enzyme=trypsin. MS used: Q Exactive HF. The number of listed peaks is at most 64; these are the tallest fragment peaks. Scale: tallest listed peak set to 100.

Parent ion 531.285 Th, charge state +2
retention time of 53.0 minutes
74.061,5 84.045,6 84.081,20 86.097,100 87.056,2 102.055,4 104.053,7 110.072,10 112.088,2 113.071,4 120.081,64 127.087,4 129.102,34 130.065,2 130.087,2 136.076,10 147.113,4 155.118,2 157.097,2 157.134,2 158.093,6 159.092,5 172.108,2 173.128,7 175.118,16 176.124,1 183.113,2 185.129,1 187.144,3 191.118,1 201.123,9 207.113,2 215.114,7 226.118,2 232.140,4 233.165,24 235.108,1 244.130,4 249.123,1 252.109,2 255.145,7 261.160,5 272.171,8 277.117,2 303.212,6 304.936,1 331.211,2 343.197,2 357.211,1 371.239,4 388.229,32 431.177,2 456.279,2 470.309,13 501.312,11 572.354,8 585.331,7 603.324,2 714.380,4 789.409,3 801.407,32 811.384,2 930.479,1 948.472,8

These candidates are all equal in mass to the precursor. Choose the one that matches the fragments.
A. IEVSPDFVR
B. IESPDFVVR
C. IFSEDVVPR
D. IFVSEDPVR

Choice C, IFSEDVVPR.

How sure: confident, 99%
Fragment annotation: 84.045 [immonium E-18], 86.097 [immonium L/I], 102.055 [immonium E], 112.088 [immonium R-17], 120.081 [immonium F], 158.093 [y1-17], 175.118 [y1], 176.124 [y1 isotope], 207.113 [int FS-28], 233.165 [a2], 235.108 [int FS], 255.145 [y2-17], 261.160 [b2], 272.171 [y2], 371.239 [y3], 431.177 [int SEDV], 470.309 [y4], 585.331 [y5], 714.380 [y6], 801.407 [y7], 930.479 [y8-18], 948.472 [y8]